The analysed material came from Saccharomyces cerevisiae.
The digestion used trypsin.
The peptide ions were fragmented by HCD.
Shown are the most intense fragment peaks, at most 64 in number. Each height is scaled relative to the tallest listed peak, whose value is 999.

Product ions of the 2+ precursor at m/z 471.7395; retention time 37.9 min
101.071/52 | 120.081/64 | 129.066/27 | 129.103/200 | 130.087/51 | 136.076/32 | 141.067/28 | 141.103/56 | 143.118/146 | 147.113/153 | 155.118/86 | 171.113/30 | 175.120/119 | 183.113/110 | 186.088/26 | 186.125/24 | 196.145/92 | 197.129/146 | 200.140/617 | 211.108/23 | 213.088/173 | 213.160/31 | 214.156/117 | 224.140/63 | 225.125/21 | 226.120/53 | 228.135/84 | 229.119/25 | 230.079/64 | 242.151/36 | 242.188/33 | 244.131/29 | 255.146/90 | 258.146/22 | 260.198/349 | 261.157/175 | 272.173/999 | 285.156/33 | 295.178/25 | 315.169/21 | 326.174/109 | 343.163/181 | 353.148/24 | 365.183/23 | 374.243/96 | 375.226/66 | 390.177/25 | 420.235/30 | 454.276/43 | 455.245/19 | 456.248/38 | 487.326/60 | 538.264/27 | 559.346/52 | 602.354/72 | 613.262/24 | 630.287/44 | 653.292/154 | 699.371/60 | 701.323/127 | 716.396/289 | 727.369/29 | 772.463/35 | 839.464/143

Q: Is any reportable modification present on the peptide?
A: Negative.

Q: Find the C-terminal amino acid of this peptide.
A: That is arginine (R).

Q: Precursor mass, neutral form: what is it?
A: Taking the proton mass 1.00728 off the m/z and then multiplying by 2 gives 941.464 Da.

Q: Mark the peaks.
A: 175.12 = y1 +R, 272.17 = y2 +P, 630.29 = y5 +NED, 701.32 = y6 +A, 242.15 = b2 +QL, 255.15 = y2-NH3, 613.26 = y5-NH3, 224.14 = b2-H2O, 225.13 = b2-NH3, 295.18 = b3-H2O, 538.26 = b5-H2O, 653.29 = b6-H2O, 101.07 = a1, 214.16 = a2

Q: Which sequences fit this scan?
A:
* QLANEDPR (0.98)

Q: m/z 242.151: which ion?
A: mz=242.151; ion=b2; description=the first 2 residues (QL), charge 1+

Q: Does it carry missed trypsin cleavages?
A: Count: 0.